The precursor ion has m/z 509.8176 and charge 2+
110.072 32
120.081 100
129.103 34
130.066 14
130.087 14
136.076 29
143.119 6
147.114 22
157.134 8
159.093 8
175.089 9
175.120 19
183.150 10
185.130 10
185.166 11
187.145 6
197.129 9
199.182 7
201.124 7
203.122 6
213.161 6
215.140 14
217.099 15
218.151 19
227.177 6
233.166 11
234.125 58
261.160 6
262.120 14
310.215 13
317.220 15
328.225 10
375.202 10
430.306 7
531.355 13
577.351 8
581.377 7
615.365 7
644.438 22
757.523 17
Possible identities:
- NFLLTIVAK (confidence 0.99)
PTMs: none | Precursor mass error: -1.6 ppm | Share of listed intensity explained: 71% | Observed mass: 1017.621 Da | Order not fixed by the main ion series: N1-F2
Matched peaks: {"y1": 147.114, "y2": 218.151, "y3": 317.220, "y4": 430.306, "y5": 531.355, "y6": 644.438, "y7": 757.523, "b2": 262.120, "b3": 375.202, "y1-H2O": 129.103, "y1-NH3": 130.087, "y2-NH3": 201.124, "a2": 234.125, "int. IV-CO": 185.166, "int. LT-CO": 187.145, "int. LT-H2O": 197.129, "int. LL-CO": 199.182, "int. IV": 213.161, "int. LT": 215.140, "int. LL": 227.177, "int. FL-CO": 233.166, "int. FL": 261.160, "int. LLT-H2O": 310.215, "int. LLT": 328.225, "Imm-F": 120.081}

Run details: The peptides come from proteins digested with trypsin. Fragmentation used: HCD.